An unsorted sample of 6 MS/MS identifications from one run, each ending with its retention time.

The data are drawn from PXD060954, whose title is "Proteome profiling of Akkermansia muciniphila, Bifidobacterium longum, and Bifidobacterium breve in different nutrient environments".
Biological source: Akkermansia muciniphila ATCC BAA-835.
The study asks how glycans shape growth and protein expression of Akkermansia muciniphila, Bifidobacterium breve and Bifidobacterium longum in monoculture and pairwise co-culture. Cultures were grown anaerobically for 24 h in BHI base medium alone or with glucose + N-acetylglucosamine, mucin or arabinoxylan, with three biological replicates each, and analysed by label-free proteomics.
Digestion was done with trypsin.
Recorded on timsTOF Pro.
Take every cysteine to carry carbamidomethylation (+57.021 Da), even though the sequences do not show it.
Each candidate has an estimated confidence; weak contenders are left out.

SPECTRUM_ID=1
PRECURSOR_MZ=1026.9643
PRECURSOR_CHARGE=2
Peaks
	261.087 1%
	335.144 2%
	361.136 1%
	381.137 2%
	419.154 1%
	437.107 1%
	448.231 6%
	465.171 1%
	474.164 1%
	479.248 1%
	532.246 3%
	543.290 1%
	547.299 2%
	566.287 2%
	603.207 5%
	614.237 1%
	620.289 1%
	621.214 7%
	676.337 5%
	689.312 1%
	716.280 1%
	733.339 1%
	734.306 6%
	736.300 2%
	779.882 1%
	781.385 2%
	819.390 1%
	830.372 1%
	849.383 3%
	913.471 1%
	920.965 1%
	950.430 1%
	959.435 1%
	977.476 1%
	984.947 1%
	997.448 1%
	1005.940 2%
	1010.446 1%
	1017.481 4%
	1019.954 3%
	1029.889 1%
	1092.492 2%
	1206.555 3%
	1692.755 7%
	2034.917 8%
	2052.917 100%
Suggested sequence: SDGTMEILNDDSVEVLCR (0.99)
Peak annotations:
2052.917,p
621.214,b_6
1692.755,y_14
734.306,b_7
448.231,y_3
603.207,b_6-H2O
676.337,y_5
1206.555,y_10
547.299,y_4
1092.492,y_9
781.385,y_13²⁺
335.144,y_2
977.476,y_8
716.280,b_7-H2O
474.164,b_5-H2O
361.136,b_4
419.154,internal GTME
Eluted at 20.3 min

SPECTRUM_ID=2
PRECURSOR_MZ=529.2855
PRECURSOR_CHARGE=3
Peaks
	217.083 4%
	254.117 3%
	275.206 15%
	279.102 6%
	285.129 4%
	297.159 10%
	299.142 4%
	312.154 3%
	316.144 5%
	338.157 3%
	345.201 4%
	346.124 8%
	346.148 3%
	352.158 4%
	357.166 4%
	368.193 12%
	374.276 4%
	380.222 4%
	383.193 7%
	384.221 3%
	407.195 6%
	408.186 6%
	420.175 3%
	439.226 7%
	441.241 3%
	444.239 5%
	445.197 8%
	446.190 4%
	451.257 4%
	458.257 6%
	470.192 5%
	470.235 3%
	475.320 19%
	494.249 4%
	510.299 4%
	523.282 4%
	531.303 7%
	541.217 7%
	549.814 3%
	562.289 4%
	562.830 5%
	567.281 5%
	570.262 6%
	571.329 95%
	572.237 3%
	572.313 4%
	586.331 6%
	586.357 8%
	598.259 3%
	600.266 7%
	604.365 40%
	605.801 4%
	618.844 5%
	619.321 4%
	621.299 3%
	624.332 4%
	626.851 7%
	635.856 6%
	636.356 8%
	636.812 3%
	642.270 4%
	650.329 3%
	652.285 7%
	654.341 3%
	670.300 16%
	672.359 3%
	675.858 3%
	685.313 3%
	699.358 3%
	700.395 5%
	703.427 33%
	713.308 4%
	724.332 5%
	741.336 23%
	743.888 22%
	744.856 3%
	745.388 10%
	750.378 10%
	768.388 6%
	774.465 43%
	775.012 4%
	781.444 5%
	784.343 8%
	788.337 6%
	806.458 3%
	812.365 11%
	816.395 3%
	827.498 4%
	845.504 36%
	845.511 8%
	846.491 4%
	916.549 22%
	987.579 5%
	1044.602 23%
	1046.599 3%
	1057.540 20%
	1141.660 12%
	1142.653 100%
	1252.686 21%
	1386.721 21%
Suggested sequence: VTDEPGAAAAVETVKK (0.99)
Peak annotations:
571.329,y_12²⁺
774.465,y_7
604.365,y_5
703.427,y_6
1044.602,y_11
741.336,b_8
743.888,y_15²⁺
916.549,y_9
1252.686,y_13-H2O
475.320,y_4
670.300,b_7
275.206,y_2
1141.660,y_12
368.193,internal PGAAA
812.365,b_9
445.197,b_4
346.124,internal TDE
586.357,y_5-H2O
636.356,y_13²⁺ iso1
845.511,y_8
652.285,b_7-H2O
626.851,y_13-H2O²⁺
439.226,internal PGAAAA
635.856,y_13²⁺
458.257,internal ETVK
562.830,y_12-NH3²⁺
987.579,y_10
316.144,b_3
374.276,y_3
217.083,internal TD
523.282,p-H2O³⁺
827.498,y_8-H2O
Eluted at 11.0 min

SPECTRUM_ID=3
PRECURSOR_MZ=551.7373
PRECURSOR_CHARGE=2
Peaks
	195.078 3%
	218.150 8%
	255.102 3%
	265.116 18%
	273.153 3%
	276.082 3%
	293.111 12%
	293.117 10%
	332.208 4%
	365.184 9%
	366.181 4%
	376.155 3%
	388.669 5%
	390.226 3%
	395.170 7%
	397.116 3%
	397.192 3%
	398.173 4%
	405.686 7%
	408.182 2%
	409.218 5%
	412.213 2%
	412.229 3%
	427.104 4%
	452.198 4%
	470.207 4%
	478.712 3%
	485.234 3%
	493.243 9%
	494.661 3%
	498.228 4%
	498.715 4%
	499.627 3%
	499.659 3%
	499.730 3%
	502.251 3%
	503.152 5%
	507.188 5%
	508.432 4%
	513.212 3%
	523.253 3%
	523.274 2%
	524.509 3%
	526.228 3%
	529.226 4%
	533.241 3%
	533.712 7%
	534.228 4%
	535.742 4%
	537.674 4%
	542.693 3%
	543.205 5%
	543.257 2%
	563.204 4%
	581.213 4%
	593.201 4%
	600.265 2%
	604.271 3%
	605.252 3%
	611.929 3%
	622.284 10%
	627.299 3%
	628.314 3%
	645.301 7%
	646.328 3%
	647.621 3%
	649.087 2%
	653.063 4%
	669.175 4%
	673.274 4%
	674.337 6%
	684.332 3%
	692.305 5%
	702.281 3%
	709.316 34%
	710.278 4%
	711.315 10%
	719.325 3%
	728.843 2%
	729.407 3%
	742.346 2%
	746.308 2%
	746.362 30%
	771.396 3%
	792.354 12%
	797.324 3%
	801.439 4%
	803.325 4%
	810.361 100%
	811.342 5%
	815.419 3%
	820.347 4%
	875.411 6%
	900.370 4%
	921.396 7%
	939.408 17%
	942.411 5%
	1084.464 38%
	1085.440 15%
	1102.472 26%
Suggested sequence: YETSEQM[+15.9949]AK (0.99)
Peak annotations:
810.361,y_7
709.316,y_6
746.362,y_7-CH4SO
1102.472,p
265.116,a_2
939.408,y_8
293.111,b_2
792.354,y_7-H2O
622.284,y_5
365.184,y_3
493.243,y_4
218.150,y_2
405.686,y_7²⁺
921.396,y_8-H2O
875.411,y_8-CH4SO
470.207,y_8²⁺
604.271,y_5-H2O
Eluted at 6.1 min

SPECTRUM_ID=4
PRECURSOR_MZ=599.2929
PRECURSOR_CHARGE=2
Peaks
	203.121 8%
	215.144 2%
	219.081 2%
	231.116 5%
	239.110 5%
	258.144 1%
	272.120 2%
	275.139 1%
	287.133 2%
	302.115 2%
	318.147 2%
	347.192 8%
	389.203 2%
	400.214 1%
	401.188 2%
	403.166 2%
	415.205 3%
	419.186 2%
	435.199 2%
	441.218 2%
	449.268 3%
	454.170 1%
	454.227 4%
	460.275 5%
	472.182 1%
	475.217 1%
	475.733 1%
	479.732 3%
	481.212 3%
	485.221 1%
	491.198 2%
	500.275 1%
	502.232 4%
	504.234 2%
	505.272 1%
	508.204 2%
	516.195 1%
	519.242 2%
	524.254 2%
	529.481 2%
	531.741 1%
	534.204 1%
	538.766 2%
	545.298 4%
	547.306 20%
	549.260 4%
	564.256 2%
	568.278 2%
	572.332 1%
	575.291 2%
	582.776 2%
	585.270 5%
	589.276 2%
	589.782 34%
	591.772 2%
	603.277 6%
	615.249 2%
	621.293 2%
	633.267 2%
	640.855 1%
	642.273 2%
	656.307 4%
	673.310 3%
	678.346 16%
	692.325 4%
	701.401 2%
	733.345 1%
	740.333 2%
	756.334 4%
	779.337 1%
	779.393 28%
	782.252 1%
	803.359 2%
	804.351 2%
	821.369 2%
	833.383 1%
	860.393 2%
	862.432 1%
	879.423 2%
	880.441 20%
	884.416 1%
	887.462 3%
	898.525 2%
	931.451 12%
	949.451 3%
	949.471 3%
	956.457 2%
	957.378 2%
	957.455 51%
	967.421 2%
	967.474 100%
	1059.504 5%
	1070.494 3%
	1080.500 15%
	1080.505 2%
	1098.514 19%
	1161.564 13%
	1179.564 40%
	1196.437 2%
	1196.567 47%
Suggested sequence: VMSTTMSIAEK (0.99)
Peak annotations:
967.474,y_9
779.393,y_7
547.306,y_5
880.441,y_8
1098.514,y_10
678.346,y_6
347.192,y_3
203.121,a_2
231.116,b_2
460.275,y_4
502.232,b_5-H2O
949.471,y_9-H2O
318.147,b_3
1080.505,y_10-H2O
633.267,b_6-H2O
219.081,internal MS
401.188,b_4-H2O
258.144,y_2-H2O
833.383,b_8-H2O
862.432,y_8-H2O
Eluted at 13.0 min

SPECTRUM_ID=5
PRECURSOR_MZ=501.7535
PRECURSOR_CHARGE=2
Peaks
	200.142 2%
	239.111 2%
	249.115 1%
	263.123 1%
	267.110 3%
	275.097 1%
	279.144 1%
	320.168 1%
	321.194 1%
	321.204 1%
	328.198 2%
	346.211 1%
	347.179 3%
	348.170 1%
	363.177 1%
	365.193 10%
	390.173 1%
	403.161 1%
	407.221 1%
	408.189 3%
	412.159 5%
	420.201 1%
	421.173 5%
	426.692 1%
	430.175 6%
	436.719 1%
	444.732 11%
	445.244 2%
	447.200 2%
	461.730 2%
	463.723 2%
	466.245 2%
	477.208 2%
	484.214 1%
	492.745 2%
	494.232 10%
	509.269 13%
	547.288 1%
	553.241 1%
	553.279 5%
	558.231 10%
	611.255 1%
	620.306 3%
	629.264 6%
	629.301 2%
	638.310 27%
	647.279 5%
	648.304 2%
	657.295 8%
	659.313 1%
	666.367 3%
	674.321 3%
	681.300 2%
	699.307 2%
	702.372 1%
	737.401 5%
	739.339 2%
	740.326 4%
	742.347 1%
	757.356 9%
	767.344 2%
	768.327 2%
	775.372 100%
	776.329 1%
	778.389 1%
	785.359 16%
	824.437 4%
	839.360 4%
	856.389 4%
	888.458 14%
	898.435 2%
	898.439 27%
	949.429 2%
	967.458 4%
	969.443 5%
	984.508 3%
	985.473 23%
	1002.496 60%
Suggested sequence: NIHEYQAK (0.99)
Peak annotations:
775.372,y_6
1002.496,p
638.310,y_5
785.359,b_6
888.458,y_7
509.269,y_4
444.732,y_7²⁺
365.193,b_3
494.232,b_4
558.231,internal HEYQ
757.356,y_6-H2O
657.295,b_5
421.173,internal EYQ
856.389,b_7
839.360,b_7-NH3
267.110,internal HE
620.306,y_5-H2O
347.179,b_3-H2O
477.208,b_4-NH3
768.327,b_6-NH3
767.344,b_6-H2O
492.745,p-H2O²⁺
200.142,a_2
328.198,y_3-H2O
629.301,a_5
239.111,b_4-NH3²⁺
346.211,y_3
403.161,internal EYQ-H2O
348.170,b_3-NH3
Eluted at 9.0 min

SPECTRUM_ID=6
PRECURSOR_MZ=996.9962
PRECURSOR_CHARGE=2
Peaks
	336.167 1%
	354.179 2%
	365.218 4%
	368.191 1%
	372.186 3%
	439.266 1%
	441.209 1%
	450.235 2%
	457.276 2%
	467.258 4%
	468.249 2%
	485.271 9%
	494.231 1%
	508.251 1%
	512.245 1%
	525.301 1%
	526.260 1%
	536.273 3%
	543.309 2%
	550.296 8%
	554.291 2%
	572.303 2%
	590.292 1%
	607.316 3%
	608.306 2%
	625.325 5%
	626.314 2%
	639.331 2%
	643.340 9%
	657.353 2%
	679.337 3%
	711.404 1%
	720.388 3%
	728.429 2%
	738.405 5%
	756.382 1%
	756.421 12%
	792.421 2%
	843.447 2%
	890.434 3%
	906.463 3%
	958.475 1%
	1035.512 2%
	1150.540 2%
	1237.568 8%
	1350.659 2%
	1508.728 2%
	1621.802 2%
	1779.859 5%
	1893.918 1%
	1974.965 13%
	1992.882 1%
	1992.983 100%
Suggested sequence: VNGTISAISDENLEGQAFK (0.99)
Peak annotations:
1992.983,p
756.421,b_8
643.340,b_7
485.271,b_5
550.296,y_5
1237.568,y_11
625.325,b_7-H2O
1779.859,y_17
738.405,b_8-H2O
365.218,y_3
467.258,b_5-H2O
679.337,y_6
372.186,b_4
906.463,y_8
890.434,y_17²⁺
843.447,b_9
572.303,b_6
354.179,b_4-H2O
554.291,b_6-H2O
1350.659,y_12
457.276,a_5
626.314,b_7-NH3
1035.512,y_9
728.429,a_8
468.249,b_5-NH3
1621.802,y_15
792.421,y_7
1508.728,y_14
1150.540,y_10
1893.918,y_18
958.475,b_10
Eluted at 17.7 min